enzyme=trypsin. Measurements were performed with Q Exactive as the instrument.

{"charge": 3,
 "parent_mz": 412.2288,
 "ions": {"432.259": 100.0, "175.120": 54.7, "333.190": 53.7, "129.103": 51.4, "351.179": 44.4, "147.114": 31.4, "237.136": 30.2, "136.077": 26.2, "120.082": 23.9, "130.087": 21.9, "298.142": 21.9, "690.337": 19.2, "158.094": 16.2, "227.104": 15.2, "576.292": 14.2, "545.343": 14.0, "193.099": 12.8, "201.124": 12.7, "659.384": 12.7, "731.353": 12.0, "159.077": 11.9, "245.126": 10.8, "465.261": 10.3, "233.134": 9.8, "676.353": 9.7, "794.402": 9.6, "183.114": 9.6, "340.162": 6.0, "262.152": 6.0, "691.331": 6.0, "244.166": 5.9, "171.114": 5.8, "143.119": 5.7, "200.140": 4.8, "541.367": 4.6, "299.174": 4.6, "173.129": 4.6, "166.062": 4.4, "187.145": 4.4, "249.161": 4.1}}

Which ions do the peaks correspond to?
y1 +R	175.12
y2 +S	262.15
y3 +A	333.19
y4 +V	432.26
y5 +I	545.34
y6 +N	659.38
b2 +VH	237.14
b3 +N	351.18
b5 +PQ	576.29
b6 +N	690.34
y1-NH3	158.09
y2-NH3	245.13
VA-CO internal	143.12
AS internal	159.08
VA internal	171.11
NPQ internal	340.16

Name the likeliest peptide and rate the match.
VHNPQNIVASR (0.99)

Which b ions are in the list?
b2, b3, b5 and b6.